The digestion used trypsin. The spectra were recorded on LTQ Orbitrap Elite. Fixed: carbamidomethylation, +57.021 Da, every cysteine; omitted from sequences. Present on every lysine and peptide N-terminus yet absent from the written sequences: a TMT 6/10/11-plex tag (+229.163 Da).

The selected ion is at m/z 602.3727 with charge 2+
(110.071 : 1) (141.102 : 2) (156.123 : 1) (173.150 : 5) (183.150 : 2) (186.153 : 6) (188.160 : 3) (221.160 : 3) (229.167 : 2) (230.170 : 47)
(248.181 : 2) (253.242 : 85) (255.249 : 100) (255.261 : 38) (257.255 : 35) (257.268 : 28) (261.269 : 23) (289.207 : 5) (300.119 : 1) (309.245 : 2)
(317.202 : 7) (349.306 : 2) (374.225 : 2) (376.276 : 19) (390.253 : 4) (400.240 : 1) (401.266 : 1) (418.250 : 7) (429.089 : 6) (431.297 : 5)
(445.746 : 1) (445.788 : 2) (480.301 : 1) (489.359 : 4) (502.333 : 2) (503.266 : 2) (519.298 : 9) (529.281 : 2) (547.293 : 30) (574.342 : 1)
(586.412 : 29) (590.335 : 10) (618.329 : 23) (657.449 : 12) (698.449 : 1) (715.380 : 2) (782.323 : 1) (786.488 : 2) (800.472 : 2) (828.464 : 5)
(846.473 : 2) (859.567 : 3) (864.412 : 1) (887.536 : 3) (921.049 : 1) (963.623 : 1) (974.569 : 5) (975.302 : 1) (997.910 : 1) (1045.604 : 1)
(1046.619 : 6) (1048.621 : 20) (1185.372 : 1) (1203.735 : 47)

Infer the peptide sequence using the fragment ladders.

The precursor has m/z 602.3727 and charge 2+, which gives a neutral mass of 1202.731 Da.

The y series goes from the C-terminus, and its starting value is water plus a proton (19.018):
y1 376.276: +357.258 = K(+229.16)
y2 489.359: +113.083 = L/I
y3 586.412: +97.053 = P
y4 657.449: +71.037 = A
y5 786.488: +129.039 = E
y6 887.536: +101.048 = T
Last y ion to whole peptide (MH+): 316.20 = S with the terminal +229.16

In the b series, reading runs from the N-terminus and begins at a proton (1.007):
b1 317.202: +316.195 = S with the terminal +229.16
b2 418.250: +101.048 = T
b3 547.293: +129.043 = E
b4 618.329: +71.036 = A
b5 715.380: +97.051 = P
b6 828.464: +113.084 = L/I
MH+ minus water minus the last b ion: 357.26 = K(+229.16)

The peptide STEAPLK is the match, with a theoretical mass of 1202.728 Da. These steps cannot tell L from I.

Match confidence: 99%
Interpreted peaks:
m/z 230.170: intact tag
m/z 289.207: a1
m/z 317.202: b1
m/z 376.276: y1
m/z 390.253: a2
m/z 400.240: b2-H2O
m/z 418.250: b2
m/z 489.359: y2
m/z 519.298: a3
m/z 529.281: b3-H2O
m/z 547.293: b3
m/z 586.412: y3
m/z 590.335: a4
m/z 618.329: b4
m/z 657.449: y4
m/z 715.380: b5
m/z 786.488: y5
m/z 800.472: a6
m/z 828.464: b6
m/z 887.536: y6
m/z 1203.735: precursor